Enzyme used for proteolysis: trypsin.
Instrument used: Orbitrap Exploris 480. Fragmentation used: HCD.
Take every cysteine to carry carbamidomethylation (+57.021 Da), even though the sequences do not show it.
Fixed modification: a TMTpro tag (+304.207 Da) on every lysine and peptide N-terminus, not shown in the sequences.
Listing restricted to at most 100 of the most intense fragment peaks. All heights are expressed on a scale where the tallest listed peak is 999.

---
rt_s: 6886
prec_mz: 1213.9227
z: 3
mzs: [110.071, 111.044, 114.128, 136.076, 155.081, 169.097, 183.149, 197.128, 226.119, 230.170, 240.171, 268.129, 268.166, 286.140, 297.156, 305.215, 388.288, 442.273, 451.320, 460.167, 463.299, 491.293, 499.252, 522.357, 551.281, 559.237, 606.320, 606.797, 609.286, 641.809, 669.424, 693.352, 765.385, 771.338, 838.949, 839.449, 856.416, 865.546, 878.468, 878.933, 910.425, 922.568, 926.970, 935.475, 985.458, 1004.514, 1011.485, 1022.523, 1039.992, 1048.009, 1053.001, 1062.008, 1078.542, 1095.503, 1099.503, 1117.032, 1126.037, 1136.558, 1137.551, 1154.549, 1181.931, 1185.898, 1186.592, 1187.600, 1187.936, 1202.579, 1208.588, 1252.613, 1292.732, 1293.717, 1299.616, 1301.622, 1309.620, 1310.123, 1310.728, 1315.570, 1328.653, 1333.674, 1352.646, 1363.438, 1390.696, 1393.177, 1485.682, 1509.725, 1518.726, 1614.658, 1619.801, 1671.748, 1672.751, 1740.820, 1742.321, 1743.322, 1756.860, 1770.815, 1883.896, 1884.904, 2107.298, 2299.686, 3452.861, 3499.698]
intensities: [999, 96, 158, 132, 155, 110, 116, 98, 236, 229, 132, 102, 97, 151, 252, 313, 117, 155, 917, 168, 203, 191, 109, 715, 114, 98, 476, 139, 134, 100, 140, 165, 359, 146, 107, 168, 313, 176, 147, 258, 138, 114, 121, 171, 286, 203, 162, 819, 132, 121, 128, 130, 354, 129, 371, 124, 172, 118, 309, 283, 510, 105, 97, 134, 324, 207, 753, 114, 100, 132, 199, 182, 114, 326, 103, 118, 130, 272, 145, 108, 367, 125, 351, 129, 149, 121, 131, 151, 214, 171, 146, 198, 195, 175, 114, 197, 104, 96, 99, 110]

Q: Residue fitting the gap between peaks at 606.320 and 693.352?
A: Delta = 87.032; match: serine (S) (residue mass 87.032).

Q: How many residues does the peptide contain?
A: A total of 27 residues.

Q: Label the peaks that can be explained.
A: H immonium = 110.071, Y immonium = 136.076, int GP = 155.081, int PV = 197.128, int GEV-H2O = 268.129, int GEV = 286.140, whole tag = 305.215, y1 = 451.320, a1 = 463.299, b1 = 491.293, y2 = 522.357, b2 = 606.320, b3 = 693.352, y3 = 765.385, b4 = 856.416, y4 = 878.468, y13(2+) = 878.933, y14-NH3(2+) = 926.970, y14(2+) = 935.475, b5 = 985.458, y6-H2O = 1004.514, y6 = 1022.523, b16-NH3(2+) = 1053.001, b6 = 1099.503, b17-NH3(2+) = 1117.032, y7 = 1137.551, b19(2+) = 1202.579, b8 = 1299.616, b21(2+) = 1309.620, b21(2+) isotope = 1310.123, y9 = 1333.674, b9-H2O = 1352.646, y10 = 1390.696, b10 = 1485.682, y12 = 1619.801, b12 = 1671.748, b12 isotope = 1672.751, y13 = 1756.860, b13 = 1770.815, b14 = 1883.896, b14 isotope = 1884.904

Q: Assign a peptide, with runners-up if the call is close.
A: WDSYENLSADGEVLHTQGPVDGSLY[Phospho]AK - confident

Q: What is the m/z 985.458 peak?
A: mz=985.458; ion=b5; description=the first 5 residues (WDSYE), charge 1+

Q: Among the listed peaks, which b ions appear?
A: b1, b2, b3, b4, b5, b6, b8, b10, b12, b13, b14, b19 and b21.